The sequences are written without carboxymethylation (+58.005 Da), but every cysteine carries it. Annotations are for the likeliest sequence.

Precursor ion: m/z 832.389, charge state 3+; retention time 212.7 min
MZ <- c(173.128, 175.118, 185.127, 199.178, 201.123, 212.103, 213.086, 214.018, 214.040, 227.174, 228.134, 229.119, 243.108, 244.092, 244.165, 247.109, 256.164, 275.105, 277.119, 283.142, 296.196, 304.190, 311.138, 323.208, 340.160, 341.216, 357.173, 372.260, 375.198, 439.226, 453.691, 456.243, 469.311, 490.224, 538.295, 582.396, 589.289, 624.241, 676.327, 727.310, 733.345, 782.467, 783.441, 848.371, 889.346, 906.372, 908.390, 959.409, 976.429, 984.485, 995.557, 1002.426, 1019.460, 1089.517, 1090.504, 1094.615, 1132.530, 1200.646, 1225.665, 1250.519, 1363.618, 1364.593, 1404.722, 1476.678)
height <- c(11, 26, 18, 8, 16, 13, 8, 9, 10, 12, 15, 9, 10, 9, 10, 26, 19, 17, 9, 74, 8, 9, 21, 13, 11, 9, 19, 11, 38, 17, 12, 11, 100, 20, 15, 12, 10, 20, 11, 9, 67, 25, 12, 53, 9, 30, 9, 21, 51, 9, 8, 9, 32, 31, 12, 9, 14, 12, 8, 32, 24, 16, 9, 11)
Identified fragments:
175.12 → y1
375.20 → y3
490.22 → y4
589.29 → y5
676.33 → y6
733.35 → y7
848.37 → y8
976.43 → y9
1089.52 → y10
1250.52 → y11
1363.62 → y12
1476.68 → y13
624.24 → b5
906.37 → b8
1019.46 → b9
1132.53 → b10
959.41 → y9-NH3
984.49 → y18-H2O++
889.35 → b8-NH3
1002.43 → b9-NH3
185.13 → AI internal
212.10 → NP internal
227.17 → II internal
243.11 → QN internal
244.09 → QD internal
247.11 → LC-CO internal
275.11 → LC internal
340.16 → QNP internal
357.17 → IQD internal
Assignment: AYM[Oxidation]QNPNAIILCIQDGSVDAER
How sure: 0.99
PTMs: oxidation on M3
Chemical formula: C104H167N29O38S2
Calculated mass: 2494.1468 Da
Matched intensity: 54%
Bonds covered: 14 of 21
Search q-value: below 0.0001
Residues the ladder does not order: A1-N5, P6-A8, A20-E21

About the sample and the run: Species listed for the study: Callithrix jacchus and Mus musculus. Sample details: health: normal; time: adult; extract: postsynaptic density fraction. enzyme=trypsin. Instrument: Q Exactive HF-X, HCD.